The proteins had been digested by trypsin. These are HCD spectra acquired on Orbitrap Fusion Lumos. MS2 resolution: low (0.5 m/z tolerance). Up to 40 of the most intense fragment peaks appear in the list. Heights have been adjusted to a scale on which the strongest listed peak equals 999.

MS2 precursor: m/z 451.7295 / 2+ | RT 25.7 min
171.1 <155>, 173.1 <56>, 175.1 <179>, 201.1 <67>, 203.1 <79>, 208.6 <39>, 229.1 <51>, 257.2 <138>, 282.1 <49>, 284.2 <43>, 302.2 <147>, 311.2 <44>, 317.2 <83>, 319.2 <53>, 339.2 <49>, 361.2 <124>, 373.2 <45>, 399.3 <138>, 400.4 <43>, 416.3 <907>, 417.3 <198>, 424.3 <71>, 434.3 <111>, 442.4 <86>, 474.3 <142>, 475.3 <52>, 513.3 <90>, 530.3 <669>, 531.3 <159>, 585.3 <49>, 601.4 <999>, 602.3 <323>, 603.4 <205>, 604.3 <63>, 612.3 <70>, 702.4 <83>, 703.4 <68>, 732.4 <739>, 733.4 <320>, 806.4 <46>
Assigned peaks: 175.1 (y1 +R); 319.2 (y3 +SG); 416.3 (y4 +P); 208.6 (y4++); 530.3 (y5 +N); 601.4 (y6 +A); 732.4 (y7 +M); 171.1 (b2 +GL); 302.2 (b3 +M); 373.2 (b4 +A); 399.3 (y4-NH3); 513.3 (y5-NH3); 284.2 (b3-H2O); 400.4 (y4-NH3 iso1); 417.3 (y4 iso1); 531.3 (y5 iso1); 602.3 (y6 iso1); 733.4 (y7 iso1)
Top candidate: GLMANPSGR - 0.99
Mods: none; Mass error: +0.5 ppm; Bond coverage: 6 of 8; Measured neutral mass: 901.444 Da; Order not fixed by the main ion series: G1-L2, S7-G8